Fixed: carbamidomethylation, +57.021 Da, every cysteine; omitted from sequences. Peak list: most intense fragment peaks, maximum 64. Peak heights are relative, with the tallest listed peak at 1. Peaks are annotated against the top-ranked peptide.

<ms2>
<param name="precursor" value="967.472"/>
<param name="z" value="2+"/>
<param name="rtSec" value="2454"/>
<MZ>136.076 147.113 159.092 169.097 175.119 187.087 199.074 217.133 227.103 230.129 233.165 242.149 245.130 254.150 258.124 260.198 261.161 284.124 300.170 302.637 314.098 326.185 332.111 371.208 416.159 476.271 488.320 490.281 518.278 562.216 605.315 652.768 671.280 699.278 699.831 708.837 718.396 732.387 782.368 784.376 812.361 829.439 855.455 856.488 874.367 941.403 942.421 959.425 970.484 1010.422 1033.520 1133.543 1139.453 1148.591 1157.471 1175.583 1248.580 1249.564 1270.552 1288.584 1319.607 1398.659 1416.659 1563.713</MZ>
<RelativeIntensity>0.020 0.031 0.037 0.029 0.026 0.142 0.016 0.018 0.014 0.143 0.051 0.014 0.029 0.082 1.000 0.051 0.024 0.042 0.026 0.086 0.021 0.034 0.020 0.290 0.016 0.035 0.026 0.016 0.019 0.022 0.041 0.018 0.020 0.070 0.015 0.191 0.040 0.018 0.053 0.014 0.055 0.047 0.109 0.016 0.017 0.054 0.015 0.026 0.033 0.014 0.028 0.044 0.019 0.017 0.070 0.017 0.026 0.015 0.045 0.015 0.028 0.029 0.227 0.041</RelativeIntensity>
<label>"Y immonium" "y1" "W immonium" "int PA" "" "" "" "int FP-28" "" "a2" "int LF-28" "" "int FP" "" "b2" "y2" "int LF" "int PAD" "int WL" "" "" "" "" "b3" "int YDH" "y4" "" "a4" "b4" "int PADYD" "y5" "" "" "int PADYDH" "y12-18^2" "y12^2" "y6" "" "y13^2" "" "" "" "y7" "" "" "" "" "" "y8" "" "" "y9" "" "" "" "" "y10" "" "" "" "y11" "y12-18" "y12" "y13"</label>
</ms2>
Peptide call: AWLFPADYDHIESELK
Probability correct: 99%
Mods: none; Molecular formula: C91H128N20O27; Share of listed intensity explained: 74%; Protein's organism: Echinococcus multilocularis; Order taken from the database: A1-W2, S13-E14

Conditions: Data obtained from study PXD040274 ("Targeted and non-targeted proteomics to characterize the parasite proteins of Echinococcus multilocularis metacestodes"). The sample comes from Echinococcus multilocularis. Experimental condition: material: metacestode vesicle tissue; method: nanoLC C18, Q Exactive, data-dependent label-free. Cleaved with trypsin. The fragmentation method was HCD.